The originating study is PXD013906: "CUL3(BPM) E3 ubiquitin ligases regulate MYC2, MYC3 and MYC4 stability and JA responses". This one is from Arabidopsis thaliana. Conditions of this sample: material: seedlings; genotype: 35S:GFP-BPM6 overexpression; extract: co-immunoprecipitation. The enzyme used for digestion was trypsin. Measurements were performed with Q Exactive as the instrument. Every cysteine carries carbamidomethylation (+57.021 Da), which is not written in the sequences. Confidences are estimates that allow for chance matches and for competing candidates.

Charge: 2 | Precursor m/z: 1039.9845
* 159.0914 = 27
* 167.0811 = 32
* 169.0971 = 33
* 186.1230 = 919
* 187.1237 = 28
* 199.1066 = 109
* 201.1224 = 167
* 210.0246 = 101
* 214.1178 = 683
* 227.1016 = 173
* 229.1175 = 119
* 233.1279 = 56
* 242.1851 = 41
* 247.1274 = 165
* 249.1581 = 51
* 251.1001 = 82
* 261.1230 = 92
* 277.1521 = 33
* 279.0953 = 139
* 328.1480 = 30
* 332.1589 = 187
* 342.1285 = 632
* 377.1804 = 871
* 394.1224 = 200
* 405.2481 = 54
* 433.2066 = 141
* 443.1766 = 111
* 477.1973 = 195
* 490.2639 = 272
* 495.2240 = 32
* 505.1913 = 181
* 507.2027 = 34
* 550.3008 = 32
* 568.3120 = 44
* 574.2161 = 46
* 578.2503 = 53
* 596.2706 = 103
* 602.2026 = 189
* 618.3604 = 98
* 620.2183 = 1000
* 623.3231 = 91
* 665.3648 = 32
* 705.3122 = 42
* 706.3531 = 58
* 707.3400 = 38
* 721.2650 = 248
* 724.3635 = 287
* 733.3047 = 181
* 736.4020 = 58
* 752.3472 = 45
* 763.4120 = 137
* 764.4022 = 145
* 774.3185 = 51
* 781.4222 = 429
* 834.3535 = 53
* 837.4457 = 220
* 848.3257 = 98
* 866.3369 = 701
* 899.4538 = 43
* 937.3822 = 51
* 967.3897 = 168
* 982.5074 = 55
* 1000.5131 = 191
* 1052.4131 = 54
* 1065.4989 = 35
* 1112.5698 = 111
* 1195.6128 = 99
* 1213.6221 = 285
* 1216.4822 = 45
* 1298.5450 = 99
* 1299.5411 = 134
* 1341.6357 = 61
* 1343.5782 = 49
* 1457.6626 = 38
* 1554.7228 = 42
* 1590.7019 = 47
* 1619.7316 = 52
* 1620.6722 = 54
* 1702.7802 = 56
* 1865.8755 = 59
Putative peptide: NVYLKYPYATPEDYDLD
Posterior probability: 99%
Next best: none
Mods: none; Theoretical neutral mass: 2077.9521 Da; Mass error: +1.2 ppm; Matched intensity: 75%; Bond coverage: 9 of 16; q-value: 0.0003; Protein match: NAD(P)H-quinone oxidoreductase subunit L, chloroplastic (ndhL, Q9CAC5); Position in protein: 175-191; Protein's organism: Arabidopsis thaliana; Order not fixed by the main ion series: N1-V2, P7-A9, P11-D13, Y14-D15, L16-D17
Ion assignments: y2 +LD 247.1274, y7 866.3369, y8 +T 967.3897, y11 +PYA 1298.5450, y14 +LKY 1702.7802, b2 +NV 214.1178, b3 +Y 377.1804, b4 +L 490.2639, b5 +K 618.3604, b6 +Y 781.4222, b9 +PYA 1112.5698, b10 +T 1213.6221, b13 +PED 1554.7228, y2-H2O 229.1175, y4-H2O 507.2027, y7-H2O 848.3257, b6-H2O 763.4120, b6-NH3 764.4022, b10-H2O 1195.6128, a2 186.1230, int(TP) 199.1066, int(PE) 227.1016, int(YP-CO) 233.1279, int(LK) 242.1851, int(YL-CO) 249.1581, int(DY-CO) 251.1001, int(YP) 261.1230, int(YL) 277.1521, int(DY) 279.0953, int(TPE) 328.1480, int(PYA) 332.1589, int(PED) 342.1285, int(DYD) 394.1224, int(YLK) 405.2481, int(PYAT) 433.2066, int(TPED) 443.1766, int(YPYA) 495.2240, int(PEDY) 505.1913, int(YLKY) 568.3120, int(PEDYD) 620.2183, int(PEDYDL) 733.3047, y11 M+1 1299.5411